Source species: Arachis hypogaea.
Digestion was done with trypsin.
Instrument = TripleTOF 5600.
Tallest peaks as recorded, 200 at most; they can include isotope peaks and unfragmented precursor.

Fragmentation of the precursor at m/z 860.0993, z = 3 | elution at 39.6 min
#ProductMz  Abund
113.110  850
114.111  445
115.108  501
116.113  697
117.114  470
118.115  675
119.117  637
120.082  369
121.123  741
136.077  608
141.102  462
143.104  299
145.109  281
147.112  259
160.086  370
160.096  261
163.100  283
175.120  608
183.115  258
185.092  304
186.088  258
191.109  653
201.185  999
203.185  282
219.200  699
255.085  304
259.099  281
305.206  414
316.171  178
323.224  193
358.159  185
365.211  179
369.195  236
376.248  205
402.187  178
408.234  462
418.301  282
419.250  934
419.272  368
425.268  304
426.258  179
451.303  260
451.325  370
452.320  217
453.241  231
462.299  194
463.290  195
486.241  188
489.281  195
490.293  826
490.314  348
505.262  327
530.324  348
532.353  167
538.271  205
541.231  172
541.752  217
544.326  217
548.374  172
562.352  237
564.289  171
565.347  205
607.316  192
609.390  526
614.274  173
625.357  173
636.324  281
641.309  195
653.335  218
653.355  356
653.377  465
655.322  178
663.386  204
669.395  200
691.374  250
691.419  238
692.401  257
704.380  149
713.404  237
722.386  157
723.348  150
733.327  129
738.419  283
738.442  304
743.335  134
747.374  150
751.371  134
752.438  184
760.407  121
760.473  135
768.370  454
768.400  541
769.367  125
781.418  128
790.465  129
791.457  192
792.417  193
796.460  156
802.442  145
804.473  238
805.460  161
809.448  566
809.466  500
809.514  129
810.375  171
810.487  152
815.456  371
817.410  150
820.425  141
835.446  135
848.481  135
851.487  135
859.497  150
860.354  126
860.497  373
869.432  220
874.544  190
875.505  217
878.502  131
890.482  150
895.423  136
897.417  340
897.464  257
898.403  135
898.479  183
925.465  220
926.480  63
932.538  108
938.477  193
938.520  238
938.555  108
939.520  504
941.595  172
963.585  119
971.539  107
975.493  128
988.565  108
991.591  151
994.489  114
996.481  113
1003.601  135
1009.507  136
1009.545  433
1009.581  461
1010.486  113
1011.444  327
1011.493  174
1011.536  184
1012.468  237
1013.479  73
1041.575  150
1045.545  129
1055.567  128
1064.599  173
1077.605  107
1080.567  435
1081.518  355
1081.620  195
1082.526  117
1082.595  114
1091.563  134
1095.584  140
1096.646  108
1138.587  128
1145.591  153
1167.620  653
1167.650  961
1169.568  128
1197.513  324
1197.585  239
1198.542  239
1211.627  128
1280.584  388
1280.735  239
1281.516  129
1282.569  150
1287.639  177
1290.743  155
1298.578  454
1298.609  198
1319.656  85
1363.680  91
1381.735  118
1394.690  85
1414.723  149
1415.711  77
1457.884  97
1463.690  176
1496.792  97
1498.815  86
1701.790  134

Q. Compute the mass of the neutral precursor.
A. The expression (m/z − 1.00728) × 3 evaluates to 2577.276 Da.

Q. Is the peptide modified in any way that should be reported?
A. Reportable modification: yes; an iTRAQ 8-plex tag on the N-terminus.

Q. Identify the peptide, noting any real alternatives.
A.
1. [iTRAQ8plex]-NAYDENADTISAAEAELAHLR: 0.99

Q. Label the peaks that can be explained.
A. 113.110 -> reporter, 114.111 -> reporter, 115.108 -> reporter, 116.113 -> reporter, 117.114 -> reporter, 118.115 -> reporter, 119.117 -> reporter, 121.123 -> reporter, 136.077 -> imm(Y), 175.120 -> y(1), 408.234 -> y(3)-NH3, 419.250 -> b(1), 425.268 -> y(3), 462.299 -> a(2), 490.293 -> b(2), 609.390 -> y(5), 625.357 -> a(3), 636.324 -> b(3)-NH3, 653.355 -> b(3), 691.374 -> y(13)^2+, 738.419 -> y(6), 768.370 -> b(4), 769.367 -> b(4) isotope, 791.457 -> y(7)-H2O, 809.466 -> y(7), 869.432 -> a(5), 897.417 -> b(5), 938.520 -> y(8), 1009.545 -> y(9), 1080.567 -> y(10), 1167.620 -> y(11), 1197.513 -> b(8), 1280.584 -> b(9)-H2O, 1298.578 -> b(9), 1381.735 -> y(13), 1496.792 -> y(14)

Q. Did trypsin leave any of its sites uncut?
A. Zero.